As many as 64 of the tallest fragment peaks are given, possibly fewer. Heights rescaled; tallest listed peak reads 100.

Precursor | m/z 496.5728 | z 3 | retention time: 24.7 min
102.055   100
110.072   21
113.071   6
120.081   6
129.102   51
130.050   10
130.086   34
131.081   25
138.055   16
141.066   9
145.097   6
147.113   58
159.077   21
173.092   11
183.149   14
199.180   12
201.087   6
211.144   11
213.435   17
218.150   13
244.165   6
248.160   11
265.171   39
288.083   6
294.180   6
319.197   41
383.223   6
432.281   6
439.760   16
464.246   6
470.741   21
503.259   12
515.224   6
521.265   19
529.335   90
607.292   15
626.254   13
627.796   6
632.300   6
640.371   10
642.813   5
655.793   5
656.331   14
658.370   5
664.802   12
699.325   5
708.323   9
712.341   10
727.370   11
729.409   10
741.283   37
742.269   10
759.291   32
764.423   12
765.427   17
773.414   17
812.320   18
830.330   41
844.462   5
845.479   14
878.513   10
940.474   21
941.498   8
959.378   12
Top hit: EDRNEDAEPITAK
Match confidence: secure
Alternatives: nothing close
Modifications: none
Monoisotopic mass: 1486.6900 Da
Precursor mass error: +4.4 ppm
Cleavages seen: 8 of 12
Protein match: Protein enabled homolog (Enah, Q03173)
Protein positions: 703-715
Organism: Mus musculus
Measured neutral mass: 1486.697 Da
Stretches of unproven order: E1-N4, E5-D6
Peak identities: [(102.06, "a1"), (129.10, "y1-H2O"), (130.09, "y1-NH3"), (145.10, "internal TA-CO"), (147.11, "y1"), (173.09, "internal TA"), (183.15, "internal PI-CO"), (201.09, "internal AE"), (211.14, "internal PI"), (218.15, "y2"), (265.17, "y5++"), (319.20, "y3"), (432.28, "y4"), (515.22, "b4"), (529.34, "y5"), (626.25, "b5-H2O"), (640.37, "y6-H2O"), (658.37, "y6"), (729.41, "y7"), (741.28, "b6-H2O"), (742.27, "b6-NH3"), (759.29, "b6"), (812.32, "b7-H2O"), (830.33, "b7"), (959.38, "b8")]

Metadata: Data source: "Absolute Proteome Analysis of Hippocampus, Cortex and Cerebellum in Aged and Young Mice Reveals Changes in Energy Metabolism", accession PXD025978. Organism of origin: Mus musculus. Recorded for this sample: strain: C57BL/10J; extract: SDS lysate, MED FASP LysC and trypsin digest. Proteolysis was carried out with trypsin. Acquisition details: instrument Q Exactive HF, fragmentation HCD.